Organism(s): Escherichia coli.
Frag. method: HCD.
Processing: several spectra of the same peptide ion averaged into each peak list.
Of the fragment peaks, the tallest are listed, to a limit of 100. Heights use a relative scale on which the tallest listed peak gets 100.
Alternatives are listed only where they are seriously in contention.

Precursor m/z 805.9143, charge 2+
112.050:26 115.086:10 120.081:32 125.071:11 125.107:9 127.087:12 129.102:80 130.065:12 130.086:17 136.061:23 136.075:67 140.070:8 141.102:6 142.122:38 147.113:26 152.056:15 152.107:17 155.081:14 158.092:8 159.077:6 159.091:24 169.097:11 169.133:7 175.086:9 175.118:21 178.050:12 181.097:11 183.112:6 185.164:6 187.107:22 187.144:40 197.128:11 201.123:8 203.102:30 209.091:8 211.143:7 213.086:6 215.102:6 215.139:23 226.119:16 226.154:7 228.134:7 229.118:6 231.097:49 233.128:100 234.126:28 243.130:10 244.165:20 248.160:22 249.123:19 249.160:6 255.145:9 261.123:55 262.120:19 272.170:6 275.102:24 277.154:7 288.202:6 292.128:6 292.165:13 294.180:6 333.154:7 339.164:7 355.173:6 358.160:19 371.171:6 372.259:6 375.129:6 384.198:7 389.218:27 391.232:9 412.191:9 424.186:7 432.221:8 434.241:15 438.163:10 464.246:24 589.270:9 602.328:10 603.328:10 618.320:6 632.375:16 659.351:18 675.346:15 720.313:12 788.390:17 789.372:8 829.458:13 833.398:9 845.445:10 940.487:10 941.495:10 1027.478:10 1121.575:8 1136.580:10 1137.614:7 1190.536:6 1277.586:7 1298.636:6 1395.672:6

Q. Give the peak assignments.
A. 147.113 y(1) +K | 248.160 y(2) +T | 434.241 y(3) +W | 602.328 y(5) +PA | 659.351 y(6) +G | 829.458 y(8) +GI | 1136.580 y(10) +Y[Oxidation]Q | 215.139 b(2) +LT | 129.102 y(1)-H2O | 130.086 y(1)-NH3 | 940.487 y(9)-NH3 | 197.128 b(2)-H2O | 294.180 b(3)-H2O | 187.144 a(2) | 226.119 internal-GPA | 228.134 internal-GIG | 355.173 internal-PAW | 136.075 immonium Y | 159.091 immonium W | 249.160 y(2) M+1 | 941.495 y(9)-NH3 M+1

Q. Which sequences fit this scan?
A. LTPYY[Oxidation]QGIGPAWTK
Assignment confidence: confident
Other possibilities: none